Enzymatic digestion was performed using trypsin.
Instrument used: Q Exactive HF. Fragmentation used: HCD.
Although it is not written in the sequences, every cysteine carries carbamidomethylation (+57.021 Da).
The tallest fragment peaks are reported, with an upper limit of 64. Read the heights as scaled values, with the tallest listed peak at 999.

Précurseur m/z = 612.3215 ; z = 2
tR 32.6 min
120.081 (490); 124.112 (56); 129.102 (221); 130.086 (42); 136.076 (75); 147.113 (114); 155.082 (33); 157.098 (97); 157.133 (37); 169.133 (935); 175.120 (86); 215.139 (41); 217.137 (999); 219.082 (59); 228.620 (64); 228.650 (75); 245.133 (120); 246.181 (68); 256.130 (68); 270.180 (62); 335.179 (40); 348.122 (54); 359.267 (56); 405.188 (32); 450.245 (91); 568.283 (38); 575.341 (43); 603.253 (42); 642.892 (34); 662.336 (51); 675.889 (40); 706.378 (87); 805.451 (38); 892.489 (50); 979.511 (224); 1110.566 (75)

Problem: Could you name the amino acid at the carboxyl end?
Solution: K, lysine.

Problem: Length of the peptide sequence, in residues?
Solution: Number of residues: 11.

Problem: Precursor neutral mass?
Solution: A neutral mass of 1222.628 Da follows from (m/z − 1.00728) × 2.

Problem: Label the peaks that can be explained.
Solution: 217.137 (a2); 979.511 (y9); 129.102 (y1-H2O); 245.133 (b2); 147.113 (y1); 706.378 (y6); 1110.566 (y10); 246.181 (y2); 219.082 (internal MS); 359.267 (y3); 348.122 (internal MSE); 892.489 (y8); 575.341 (y5); 130.086 (y1-NH3); 805.451 (y7)

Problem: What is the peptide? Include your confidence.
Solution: IMSSVMSEIVK
Est. probability: 0.99

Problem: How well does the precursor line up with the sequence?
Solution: By calculation the m/z is 612.3223, which means an error of -1.4 ppm.

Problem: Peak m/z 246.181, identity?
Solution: The signal at m/z 246.181 is annotated y2: the last 2 residues (VK), charge 1+.